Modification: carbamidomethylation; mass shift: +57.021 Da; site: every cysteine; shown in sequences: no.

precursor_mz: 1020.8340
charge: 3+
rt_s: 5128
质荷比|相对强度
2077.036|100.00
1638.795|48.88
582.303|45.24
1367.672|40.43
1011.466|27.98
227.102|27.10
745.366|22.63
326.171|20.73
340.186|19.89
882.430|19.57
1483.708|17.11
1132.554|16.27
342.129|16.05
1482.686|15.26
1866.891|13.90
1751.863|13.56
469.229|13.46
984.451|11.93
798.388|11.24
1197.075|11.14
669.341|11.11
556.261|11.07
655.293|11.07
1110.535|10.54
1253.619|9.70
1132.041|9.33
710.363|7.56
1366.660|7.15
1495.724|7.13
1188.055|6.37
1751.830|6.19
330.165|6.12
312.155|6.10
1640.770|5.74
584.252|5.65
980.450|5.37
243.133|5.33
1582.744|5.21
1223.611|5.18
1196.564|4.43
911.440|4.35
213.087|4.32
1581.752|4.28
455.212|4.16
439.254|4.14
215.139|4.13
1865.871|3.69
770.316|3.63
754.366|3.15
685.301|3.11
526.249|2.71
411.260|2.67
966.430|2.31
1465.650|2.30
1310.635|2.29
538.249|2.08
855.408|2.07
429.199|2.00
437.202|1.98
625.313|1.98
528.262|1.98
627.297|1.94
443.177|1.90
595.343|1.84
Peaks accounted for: 2077.036 y18, 1638.795 y14, 582.303 y4, 1367.672 y11, 1011.466 y7, 227.102 internal-PE, 745.366 y5, 326.171 internal-PID, 340.186 internal-PEL, 882.430 y6, 342.129 internal-DPE, 1482.686 y12, 1866.891 y16, 1751.863 y15, 469.229 internal-PELE, 984.451 b9, 798.388 b7, 1197.075 y21 2+ iso1, 669.341 b6, 556.261 b5, 655.293 internal-PELEGE, 1110.535 y8, 1132.041 y20 2+, 1188.055 y21-NH3 2+, 330.165 b3, 312.155 b3-H2O, 243.133 y3 2+, 1582.744 y13 iso1, 1223.611 y9, 1196.564 y21 2+, 213.087 internal-DP, 1581.752 y13, 455.212 internal-DPEL, 439.254 internal-PIDI, 215.139 b2, 526.249 internal-PELEG, 966.430 b9-H2O, 1465.650 y12-NH3, 1310.635 y10, 538.249 b5-H2O, 855.408 b8, 429.199 internal-ELEG, 528.262 a5, 443.177 internal-TDPE, 595.343 internal-PIDIGV
Hits: {"LTDPELEGEPIDIGVDGSLVEHYPYFR": "99%"}
Calculated monoisotopic mass: 3059.4764 Da | Cleavages seen: 21 of 26 | Protein match: glucokinase (SMACR_01265, A0A8S8ZXR2) | Location: 627-653 | Taxon: Sordaria macrospora | Measured neutral mass: 3059.480 Da | Stretches of unproven order: L1-T2, P4-E5, P10-I11, Y25-R27

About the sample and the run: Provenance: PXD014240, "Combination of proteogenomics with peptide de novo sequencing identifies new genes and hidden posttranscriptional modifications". The origin of the sample is Sordaria macrospora. Experimental condition: strain: R19027 (wild type); genotype: wild type; genome: PRJNA391581; material: mycelium; time: 7 days; medium: BMM liquid medium; method: trypsin digestion, pH 8. Cleaved with trypsin.